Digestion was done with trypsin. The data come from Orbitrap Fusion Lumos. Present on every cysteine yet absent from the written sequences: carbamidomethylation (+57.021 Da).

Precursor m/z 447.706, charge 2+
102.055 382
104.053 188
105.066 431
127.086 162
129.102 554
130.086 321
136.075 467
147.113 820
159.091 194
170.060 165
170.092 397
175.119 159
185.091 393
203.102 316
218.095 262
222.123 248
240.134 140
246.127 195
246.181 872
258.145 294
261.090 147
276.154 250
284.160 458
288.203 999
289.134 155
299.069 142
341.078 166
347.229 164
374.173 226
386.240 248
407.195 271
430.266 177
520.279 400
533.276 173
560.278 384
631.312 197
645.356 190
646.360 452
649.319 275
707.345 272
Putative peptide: NMELMEK [likely, 65%]; else MNELMEK [unlikely, 30%]
More than one sequence is compatible with the scan.
Peak identities (top candidate): 102.055 (imm E), 104.053 (imm M), 129.102 (y1-H2O), 130.086 (y1-NH3), 147.113 (y1), 218.095 (a2), 258.145 (y2-H2O), 276.154 (y2), 374.173 (internal MEL), 407.195 (y3), 520.279 (y4), 631.312 (y5-H2O), 649.319 (y5)